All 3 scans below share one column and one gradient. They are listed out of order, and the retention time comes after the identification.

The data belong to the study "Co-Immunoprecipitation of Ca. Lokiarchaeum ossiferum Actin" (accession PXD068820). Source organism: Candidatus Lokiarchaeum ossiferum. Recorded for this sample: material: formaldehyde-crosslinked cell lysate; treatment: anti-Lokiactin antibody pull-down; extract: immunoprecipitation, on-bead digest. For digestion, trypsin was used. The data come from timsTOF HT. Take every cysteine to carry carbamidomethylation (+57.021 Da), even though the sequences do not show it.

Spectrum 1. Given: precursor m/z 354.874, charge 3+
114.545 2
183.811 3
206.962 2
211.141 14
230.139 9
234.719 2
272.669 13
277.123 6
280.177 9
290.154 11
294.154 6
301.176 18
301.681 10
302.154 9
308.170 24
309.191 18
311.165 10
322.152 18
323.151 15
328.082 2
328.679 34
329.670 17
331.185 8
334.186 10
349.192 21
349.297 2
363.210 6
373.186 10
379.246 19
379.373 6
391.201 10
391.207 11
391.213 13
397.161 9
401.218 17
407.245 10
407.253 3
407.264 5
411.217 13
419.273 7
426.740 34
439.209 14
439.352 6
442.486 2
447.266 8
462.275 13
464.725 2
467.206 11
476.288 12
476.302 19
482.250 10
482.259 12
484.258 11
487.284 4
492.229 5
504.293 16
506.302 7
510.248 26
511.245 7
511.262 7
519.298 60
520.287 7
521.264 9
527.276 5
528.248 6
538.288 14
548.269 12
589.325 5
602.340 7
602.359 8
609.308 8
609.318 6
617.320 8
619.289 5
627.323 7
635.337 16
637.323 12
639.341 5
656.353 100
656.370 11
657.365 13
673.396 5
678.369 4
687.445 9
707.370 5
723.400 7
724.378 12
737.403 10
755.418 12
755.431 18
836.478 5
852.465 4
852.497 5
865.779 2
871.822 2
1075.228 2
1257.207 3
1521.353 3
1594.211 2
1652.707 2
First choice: PLPVHGIMAK
Confidence in the match: secure, 99%
Interpreted peaks: 211.141 = b2, 272.669 = b5^2, 294.154 = internal VHG, 301.176 = b6^2, 302.154 = internal GIM, 308.170 = internal HGI, 328.679 = y6^2, 334.186 = internal PVH, 349.192 = y3, 391.207 = internal PVHG, 407.264 = b4, 426.740 = y8^2, 439.209 = internal HGIM, 447.266 = internal LPVH, 462.275 = y4, 504.293 = internal PVHGI, 519.298 = y5, 656.353 = y6, 755.418 = y7, 852.465 = y8
Recorded at 32.2 min

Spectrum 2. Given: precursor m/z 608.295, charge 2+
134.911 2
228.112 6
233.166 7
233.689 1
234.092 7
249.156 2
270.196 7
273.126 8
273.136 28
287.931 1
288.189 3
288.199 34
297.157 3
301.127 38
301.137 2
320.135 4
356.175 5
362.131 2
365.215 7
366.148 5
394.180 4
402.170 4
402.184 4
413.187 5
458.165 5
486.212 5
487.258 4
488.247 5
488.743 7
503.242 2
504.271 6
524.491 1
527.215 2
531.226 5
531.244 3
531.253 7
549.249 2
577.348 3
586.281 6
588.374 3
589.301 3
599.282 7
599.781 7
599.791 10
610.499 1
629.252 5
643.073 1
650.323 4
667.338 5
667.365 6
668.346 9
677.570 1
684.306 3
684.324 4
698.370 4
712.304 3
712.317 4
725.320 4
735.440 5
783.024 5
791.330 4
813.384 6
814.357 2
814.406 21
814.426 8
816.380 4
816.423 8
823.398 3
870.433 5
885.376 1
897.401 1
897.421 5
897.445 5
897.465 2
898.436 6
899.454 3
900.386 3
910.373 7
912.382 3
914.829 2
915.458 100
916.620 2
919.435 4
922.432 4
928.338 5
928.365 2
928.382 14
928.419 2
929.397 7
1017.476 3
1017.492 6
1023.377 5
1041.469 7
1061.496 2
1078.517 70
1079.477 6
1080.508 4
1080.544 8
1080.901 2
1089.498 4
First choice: HYTFYTDLR
Confidence in the match: secure, 99%
Interpreted peaks: 273.136 = a2, 288.199 = y2, 301.127 = b2, 402.184 = b3, 487.258 = y4-17, 504.271 = y4, 527.215 = internal FYTD, 531.244 = b4-18, 531.253 = y8-17^2, 549.249 = b4, 599.282 = precursor-18^2, 599.781 = precursor-17^2, 650.323 = y5-17, 667.338 = y5, 712.304 = b5, 814.406 = y6, 897.445 = y7-18, 898.436 = y7-17, 900.386 = a7, 910.373 = b7-18, 915.458 = y7, 928.382 = b7, 1041.469 = b8, 1061.496 = y8-17, 1078.517 = y8
Recorded at 35.6 min

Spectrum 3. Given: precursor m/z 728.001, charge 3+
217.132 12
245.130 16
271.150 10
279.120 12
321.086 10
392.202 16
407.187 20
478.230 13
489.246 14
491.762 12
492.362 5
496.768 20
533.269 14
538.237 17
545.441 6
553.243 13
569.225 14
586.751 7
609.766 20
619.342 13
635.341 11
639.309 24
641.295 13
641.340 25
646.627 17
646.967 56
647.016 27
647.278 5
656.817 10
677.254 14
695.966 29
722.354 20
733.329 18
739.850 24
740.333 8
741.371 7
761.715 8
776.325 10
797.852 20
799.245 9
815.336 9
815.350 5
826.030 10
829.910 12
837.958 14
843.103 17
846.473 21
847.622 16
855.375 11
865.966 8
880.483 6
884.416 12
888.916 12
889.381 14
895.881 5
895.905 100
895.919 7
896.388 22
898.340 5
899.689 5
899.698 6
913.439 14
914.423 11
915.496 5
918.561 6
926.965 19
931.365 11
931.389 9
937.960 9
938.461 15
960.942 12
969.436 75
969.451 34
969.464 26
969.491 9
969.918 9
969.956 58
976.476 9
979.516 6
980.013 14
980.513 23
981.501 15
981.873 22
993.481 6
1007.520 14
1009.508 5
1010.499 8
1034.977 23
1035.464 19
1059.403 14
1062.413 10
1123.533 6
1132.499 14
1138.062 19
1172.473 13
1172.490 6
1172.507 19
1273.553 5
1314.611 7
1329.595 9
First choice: LMFPVEHGVIEDW[+3.9949]M[+15.9949]AMEK
Confidence in the match: probable, 85%
Other possibilities: something unlisted - outside chance, 15%
Interpreted peaks: 217.132 = a2, 245.130 = b2, 392.202 = b3, 407.187 = y3, 478.230 = y4, 489.246 = b4, 586.751 = y9^2, 646.627 = y16^3, 733.329 = y12^2, 797.852 = y13^2, 815.336 = y6, 895.905 = y15^2, 960.942 = y16-17^2, 969.436 = y16^2, 1010.499 = b9, 1034.977 = y17^2, 1059.403 = y8, 1172.490 = y9
Recorded at 55.6 min